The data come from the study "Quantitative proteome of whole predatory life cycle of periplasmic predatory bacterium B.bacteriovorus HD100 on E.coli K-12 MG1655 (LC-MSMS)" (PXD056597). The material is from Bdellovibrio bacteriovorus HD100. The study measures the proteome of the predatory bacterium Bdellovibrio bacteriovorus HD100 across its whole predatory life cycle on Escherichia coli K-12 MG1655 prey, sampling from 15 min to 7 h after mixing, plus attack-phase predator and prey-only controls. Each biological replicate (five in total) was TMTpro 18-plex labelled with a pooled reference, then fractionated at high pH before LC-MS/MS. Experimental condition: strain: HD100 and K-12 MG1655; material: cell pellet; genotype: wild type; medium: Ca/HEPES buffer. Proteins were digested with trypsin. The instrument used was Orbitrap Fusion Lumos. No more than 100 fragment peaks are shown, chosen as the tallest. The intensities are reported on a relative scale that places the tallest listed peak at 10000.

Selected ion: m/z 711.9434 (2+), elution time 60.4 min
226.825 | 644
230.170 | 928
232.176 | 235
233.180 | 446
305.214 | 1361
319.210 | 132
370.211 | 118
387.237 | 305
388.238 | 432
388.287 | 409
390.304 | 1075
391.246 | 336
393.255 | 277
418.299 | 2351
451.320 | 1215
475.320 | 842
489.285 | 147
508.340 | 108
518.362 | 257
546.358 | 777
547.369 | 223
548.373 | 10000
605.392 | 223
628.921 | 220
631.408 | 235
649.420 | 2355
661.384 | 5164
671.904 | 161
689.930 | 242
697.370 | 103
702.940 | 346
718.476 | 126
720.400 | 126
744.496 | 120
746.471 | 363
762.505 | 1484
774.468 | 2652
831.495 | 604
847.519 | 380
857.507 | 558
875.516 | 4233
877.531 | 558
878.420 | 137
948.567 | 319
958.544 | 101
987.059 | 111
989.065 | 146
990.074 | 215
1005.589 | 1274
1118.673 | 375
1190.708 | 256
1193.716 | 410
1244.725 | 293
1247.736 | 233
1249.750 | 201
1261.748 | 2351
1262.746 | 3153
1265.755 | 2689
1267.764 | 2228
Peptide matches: {"[+304.2071]-LGADITPK[+304.2071]": "firm"}
Mods: a TMTpro tag on the N-terminus and a TMTpro tag on K8 | Chemical formula: C52[13C]14H113N11[15N]4O18 | Theoretical neutral mass: 1421.8739 Da | Explained intensity: 66% | Bonds covered: 7 of 7 | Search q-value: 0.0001 | From protein: UDP-N-acetylglucosamine 1-carboxyvinyltransferase (murA, Q6MRK7) | Protein positions: 337-344 | Measured neutral mass: 1421.872 Da | Order taken from the database: none
Peak assignments:
mz,ion
451.32,y1 +K[+304.2071]
548.37,y2 +P
649.42,y3 +T
762.51,y4 +I
877.53,y5 +D
948.57,y6 +A
1005.59,y7 +G
418.30,b1 +[+304.2071]-L
475.32,b2 +G
546.36,b3 +A
661.38,b4 +D
774.47,b5 +I
875.52,b6 +T
631.41,y3-H2O
744.50,y4-H2O
857.51,b6-H2O
390.30,a1
518.36,a3
746.47,a5
847.52,a6
702.94,precursor-H2O 2+
305.21,whole tag